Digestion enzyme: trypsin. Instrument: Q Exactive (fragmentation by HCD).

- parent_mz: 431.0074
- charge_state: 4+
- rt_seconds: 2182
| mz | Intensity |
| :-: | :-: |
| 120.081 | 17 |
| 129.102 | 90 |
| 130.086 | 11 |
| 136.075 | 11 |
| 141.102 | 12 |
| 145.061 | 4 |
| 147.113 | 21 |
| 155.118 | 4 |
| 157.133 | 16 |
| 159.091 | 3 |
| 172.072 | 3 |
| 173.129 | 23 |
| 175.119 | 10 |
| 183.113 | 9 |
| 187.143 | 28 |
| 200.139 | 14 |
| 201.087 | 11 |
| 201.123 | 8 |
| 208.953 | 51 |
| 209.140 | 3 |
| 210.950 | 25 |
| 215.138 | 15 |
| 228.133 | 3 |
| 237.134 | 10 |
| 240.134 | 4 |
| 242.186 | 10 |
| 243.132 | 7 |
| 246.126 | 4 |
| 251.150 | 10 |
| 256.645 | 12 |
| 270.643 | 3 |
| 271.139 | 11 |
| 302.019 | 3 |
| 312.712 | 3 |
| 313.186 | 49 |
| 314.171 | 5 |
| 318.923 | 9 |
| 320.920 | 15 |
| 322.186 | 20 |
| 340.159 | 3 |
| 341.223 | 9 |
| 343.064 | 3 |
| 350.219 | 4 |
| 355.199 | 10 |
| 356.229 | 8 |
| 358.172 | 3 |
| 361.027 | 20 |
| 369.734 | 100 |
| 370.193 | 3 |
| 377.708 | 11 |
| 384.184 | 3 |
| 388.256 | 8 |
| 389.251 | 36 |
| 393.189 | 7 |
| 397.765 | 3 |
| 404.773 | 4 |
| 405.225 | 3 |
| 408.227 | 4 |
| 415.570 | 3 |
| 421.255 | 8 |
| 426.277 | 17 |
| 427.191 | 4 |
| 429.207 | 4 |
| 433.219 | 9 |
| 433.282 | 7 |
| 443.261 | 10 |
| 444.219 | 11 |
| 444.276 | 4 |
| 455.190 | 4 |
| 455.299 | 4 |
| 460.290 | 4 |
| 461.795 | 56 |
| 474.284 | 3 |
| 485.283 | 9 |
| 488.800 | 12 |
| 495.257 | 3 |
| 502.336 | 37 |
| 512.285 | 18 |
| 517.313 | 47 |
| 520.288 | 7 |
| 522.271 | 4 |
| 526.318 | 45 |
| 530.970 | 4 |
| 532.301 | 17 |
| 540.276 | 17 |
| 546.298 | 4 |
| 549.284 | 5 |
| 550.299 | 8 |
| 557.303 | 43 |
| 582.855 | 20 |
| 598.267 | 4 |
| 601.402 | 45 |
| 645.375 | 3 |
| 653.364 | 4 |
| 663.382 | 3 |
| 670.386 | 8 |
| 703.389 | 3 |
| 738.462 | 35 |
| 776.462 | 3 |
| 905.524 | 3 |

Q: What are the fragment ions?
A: y1-H2O 129.10, y1-NH3 130.09, b3-H2O²⁺ 141.10, int. GS 145.06, y1 147.11, int. GN 172.07, int. NL-CO 200.14, int. EA 201.09, int. HV-CO 209.14, int. LE-CO 215.14, int. NL 228.13, int. HV 237.13, b2 242.19, int. LE 243.13, int. IH 251.15, b6-NH3²⁺ 270.64, int. LEA 314.17, int. AIH 322.19, int. IHV 350.22, int. IK[GG] 356.23, y5²⁺ 369.73, y2 389.25, int. AIHV 421.26, y6²⁺ 426.28, b5 443.26, int. VIK[GG] 455.30, y7²⁺ 461.80, y3 502.34, y8-H2O²⁺ 517.31, y8²⁺ 526.32, b6-NH3 540.28, b6 557.30, y9²⁺ 582.86, y4 601.40, b7-NH3 653.36, b7 670.39, y12-NH3²⁺ 703.39, y5 738.46

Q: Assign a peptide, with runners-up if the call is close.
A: LKGSGNLEAIHVIK[GG]K - 98%

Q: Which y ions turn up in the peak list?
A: y1, y2, y3, y4, y5, y6, y7, y8 and y9.

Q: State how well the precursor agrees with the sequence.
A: m/z (calc) = 431.0072; error = +0.5 ppm.